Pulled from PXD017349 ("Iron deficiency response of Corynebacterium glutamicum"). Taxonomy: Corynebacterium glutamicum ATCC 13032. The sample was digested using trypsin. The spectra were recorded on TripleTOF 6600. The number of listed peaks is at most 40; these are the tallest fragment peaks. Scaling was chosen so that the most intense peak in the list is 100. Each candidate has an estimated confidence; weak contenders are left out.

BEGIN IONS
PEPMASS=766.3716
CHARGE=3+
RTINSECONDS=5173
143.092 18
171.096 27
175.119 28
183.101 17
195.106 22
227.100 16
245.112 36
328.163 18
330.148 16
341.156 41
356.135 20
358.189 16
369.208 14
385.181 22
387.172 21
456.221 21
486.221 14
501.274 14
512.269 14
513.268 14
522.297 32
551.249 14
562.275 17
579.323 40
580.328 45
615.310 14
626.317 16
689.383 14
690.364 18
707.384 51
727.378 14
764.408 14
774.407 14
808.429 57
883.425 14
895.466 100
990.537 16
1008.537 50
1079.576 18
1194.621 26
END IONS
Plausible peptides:
1. GSGLDTLGMAAEDALSTQGFLSR: good
Mods: none; Formula: C96H157N27O36S; Error: -3.3 ppm; Intensity explained: 47%; Backbone bonds with an ion: 9 of 22; Order taken from the database: G1-E12, F20-S22
Fragment matches: 175.119: y1, 522.297: y4, 579.323: y5, 626.317: b7-H2O, 689.383: y6-H2O, 690.364: y6-NH3, 707.384: y6, 808.429: y7, 895.466: y8, 990.537: y9-H2O, 1008.537: y9, 1079.576: y10, 1194.621: y11